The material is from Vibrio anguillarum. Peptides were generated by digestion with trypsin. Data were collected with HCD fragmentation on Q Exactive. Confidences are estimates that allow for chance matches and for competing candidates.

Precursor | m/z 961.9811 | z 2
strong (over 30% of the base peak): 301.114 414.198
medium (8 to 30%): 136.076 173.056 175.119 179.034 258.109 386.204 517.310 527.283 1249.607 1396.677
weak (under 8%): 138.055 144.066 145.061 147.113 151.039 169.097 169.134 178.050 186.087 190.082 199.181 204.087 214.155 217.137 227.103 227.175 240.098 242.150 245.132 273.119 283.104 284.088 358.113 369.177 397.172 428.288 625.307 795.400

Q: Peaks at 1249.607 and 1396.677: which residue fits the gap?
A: It works out to 147.070, which fits phenylalanine (F) (residue mass 147.068).

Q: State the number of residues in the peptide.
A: Residue count: 15.

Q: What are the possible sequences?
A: (carb)-EQIIFPEIDYDKVDR (confidence 90%)

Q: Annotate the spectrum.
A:
m/z 175.119: y1
m/z 517.310: y4
m/z 795.400: y6
m/z 1249.607: y10
m/z 625.307: y10++
m/z 1396.677: y11
m/z 173.056: b1
m/z 301.114: b2
m/z 414.198: b3
m/z 527.283: b4
m/z 283.104: b2-H2O
m/z 284.088: b2-NH3
m/z 397.172: b3-NH3
m/z 145.061: a1
m/z 273.119: a2
m/z 386.204: a3
m/z 199.181: internal II-CO
m/z 214.155: internal QI-CO
m/z 227.103: internal PE
m/z 227.175: internal II
m/z 242.150: internal QI
m/z 136.076: imm. Y

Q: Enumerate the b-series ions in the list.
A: b1, b2, b3 and b4.